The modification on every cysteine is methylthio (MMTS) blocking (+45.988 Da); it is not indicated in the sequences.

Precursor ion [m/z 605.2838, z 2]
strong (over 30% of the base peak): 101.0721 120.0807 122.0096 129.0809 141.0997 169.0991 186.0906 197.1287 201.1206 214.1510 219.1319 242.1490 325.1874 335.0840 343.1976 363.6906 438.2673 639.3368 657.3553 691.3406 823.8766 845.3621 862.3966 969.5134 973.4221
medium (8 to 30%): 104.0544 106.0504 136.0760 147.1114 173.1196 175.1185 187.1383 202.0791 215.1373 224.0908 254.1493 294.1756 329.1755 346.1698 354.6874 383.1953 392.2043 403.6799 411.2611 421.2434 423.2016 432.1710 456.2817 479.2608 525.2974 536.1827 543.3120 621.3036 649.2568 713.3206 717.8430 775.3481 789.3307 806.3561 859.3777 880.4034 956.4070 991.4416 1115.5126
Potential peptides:
* QITISNCGQLS | 99%
Formula: C48H84N14O18S2 | Calculated monoisotopic mass: 1208.5529 Da | Precursor mass error: +0.1 ppm | Explained intensity: 40% | Bonds covered: 8 of 10 | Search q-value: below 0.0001 | Order not fixed by the main ion series: Q1-I2, G8-Q9
Fragment ions: 101.0721 (a(1)); 106.0504 (y(1)); 201.1206 (y(2)-H2O); 214.1510 (a(2)); 219.1319 (y(2)); 242.1490 (b(2)); 325.1874 (b(3)-H2O); 329.1755 (y(3)-H2O); 335.0840 (internal CGQ); 343.1976 (b(3)); 438.2673 (b(4)-H2O); 456.2817 (b(4)); 525.2974 (b(5)-H2O); 536.1827 (y(5)-NH3); 543.3120 (b(5)); 639.3368 (b(6)-H2O); 657.3553 (b(6)); 789.3307 (b(7)-NH3); 806.3561 (b(7)); 845.3621 (b(8)-H2O); 973.4221 (b(9)-H2O); 991.4416 (b(9))

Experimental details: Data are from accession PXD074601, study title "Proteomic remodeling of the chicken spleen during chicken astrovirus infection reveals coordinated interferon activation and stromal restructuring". The sample comes from Gallus gallus. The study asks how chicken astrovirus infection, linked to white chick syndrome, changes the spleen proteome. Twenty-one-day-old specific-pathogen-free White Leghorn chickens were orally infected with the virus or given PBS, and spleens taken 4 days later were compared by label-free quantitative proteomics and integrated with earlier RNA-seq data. Conditions of this sample: strain: specific-pathogen-free White Leghorn; material: spleen; time: 4 days post-infection. Proteins were proteolysed with trypsin. The peptides were measured on Q Exactive.